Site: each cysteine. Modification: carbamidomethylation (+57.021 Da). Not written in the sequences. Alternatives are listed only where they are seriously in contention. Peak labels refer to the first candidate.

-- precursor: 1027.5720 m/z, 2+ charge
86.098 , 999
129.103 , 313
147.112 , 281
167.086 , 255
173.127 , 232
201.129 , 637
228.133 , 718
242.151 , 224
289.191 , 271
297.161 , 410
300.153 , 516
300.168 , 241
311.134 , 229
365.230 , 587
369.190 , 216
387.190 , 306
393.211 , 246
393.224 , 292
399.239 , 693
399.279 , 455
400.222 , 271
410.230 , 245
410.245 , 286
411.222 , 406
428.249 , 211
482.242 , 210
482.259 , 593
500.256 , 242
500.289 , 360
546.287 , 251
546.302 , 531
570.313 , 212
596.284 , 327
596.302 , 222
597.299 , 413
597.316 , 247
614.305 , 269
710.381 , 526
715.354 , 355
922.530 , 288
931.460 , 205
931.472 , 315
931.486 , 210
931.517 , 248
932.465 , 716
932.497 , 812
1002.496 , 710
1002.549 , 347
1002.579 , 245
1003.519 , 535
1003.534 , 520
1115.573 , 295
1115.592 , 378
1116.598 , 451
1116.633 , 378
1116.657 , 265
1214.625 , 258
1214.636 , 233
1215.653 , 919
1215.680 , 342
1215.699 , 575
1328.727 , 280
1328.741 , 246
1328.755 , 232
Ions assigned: immonium L/I (86.098), y1-H2O (129.103), y1 (147.112), b2 (228.133), int. LAG (242.151), y3 (289.191), b3-H2O (297.161), int. LAD (300.153), y4-NH3 (400.222), b4-H2O (410.245), b4-NH3 (411.222), b4 (428.249), b5-NH3 (482.259), y5 (546.287), b6-H2O (596.302), b6-NH3 (597.299), b6 (614.305), b7-NH3 (710.381), b9-NH3 (922.530), y10 (931.486), y12 (1115.592), y12 isotope (1116.598)
Leading candidate: QVSLADLIVLAGSAAVEQAAK, highly likely, 90%
Modified residues: none
Elemental formula: C90H156N24O30
Calculated monoisotopic mass: 2053.1419 Da
Error: -6.1 ppm
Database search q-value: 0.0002
Protein's organism: Streptomyces globisporus
Neutral mass: 2053.129 Da
Order not fixed by the main ion series: Q1-V2, S3-L4, A5-D6, L7-V9, L10-A11, G12-V16, E17-Q18

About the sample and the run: The sample was sourced from Streptomyces globisporus. Streptomyces isolates from the rhizosphere of wild medicinal plants are screened for novel bioactive compounds, with shotgun proteomics used to support discovery and characterization. Isolates were grown in ISP-4 broth for three days and their intracellular proteins were profiled. The sample: material: mycelium; setting: rhizosphere isolate of wild medicinal plants; medium: ISP-4 broth; time: 3 days growth; extract: intracellular proteins, tryptic digest. Enzymatic digestion was performed using trypsin. MS instrument: TripleTOF 5600.